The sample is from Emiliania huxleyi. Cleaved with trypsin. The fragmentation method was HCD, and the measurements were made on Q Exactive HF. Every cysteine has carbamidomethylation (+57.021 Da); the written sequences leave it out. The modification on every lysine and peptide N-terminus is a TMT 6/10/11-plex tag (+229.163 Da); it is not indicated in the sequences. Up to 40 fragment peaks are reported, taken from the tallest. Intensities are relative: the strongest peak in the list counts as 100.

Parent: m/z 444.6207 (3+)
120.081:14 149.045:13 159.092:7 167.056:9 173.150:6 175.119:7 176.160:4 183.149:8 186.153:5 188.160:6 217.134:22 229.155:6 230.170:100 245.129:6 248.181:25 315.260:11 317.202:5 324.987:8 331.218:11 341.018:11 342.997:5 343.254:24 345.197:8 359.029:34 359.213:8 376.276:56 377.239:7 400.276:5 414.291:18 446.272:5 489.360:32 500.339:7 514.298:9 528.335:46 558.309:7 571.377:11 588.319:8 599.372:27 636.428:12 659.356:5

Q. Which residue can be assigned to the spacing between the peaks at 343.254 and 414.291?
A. Peak-to-peak difference 71.037; matches alanine (A), residue mass 71.037.

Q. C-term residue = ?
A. K, lysine.

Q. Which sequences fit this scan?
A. LANAPFIK
Reliability: firm, 99%

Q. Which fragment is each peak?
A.
y1	376.276
y2	489.360
y3	636.428
b1	343.254
b2	414.291
b3	528.335
b4	599.372
a1	315.260
a3	500.339
a4	571.377
int(PF-CO)	217.134
int(PF)	245.129
imm(F)	120.081
intact tag	230.170

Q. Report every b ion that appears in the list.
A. b1, b2, b3 and b4.